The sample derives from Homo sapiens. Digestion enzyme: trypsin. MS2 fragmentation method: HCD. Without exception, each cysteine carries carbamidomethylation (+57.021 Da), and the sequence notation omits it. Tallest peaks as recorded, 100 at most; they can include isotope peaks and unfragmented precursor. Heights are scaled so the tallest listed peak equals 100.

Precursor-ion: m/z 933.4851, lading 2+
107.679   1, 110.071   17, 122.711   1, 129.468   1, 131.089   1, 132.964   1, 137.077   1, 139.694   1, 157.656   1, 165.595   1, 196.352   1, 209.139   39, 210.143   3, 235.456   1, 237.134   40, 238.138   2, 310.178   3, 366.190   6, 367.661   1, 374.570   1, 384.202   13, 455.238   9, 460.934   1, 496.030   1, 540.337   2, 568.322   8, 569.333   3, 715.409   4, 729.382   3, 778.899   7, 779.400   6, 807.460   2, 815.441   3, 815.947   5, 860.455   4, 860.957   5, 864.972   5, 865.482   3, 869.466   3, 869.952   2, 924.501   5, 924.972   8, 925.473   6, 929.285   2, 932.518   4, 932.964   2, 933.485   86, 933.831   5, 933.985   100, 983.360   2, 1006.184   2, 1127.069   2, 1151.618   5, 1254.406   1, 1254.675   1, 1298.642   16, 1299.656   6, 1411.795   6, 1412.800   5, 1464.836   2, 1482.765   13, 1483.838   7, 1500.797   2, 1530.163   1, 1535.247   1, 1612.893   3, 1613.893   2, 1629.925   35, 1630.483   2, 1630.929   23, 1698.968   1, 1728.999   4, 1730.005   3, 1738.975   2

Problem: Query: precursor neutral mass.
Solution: With 1.00728 as the proton mass, (m/z − 1.00728) × 2 = 1864.956 Da.

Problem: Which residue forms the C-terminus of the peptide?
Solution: Lysine, written K.

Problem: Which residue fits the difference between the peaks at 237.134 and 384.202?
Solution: The match is phenylalanine (F): gap 147.068, residue mass 147.068.

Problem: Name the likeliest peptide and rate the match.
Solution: HVFAIFNTEQRNVYK
Estimated confidence: 99%
Also possible: nothing close

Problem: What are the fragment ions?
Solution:
310.18 y_2
1298.64 y_10
1482.77 y_12
237.13 b_2
384.20 b_3
455.24 b_4
568.32 b_5
778.90 b_13^2
366.19 b_3-H2O
209.14 a_2
924.97 precursor-NH3^2
933.49 precursor^2
110.07 imm. H
210.14 a_2 isotope
238.14 b_2 isotope
779.40 b_13^2 isotope
925.47 precursor-NH3^2 isotope
933.99 precursor^2 isotope
1299.66 y_10 isotope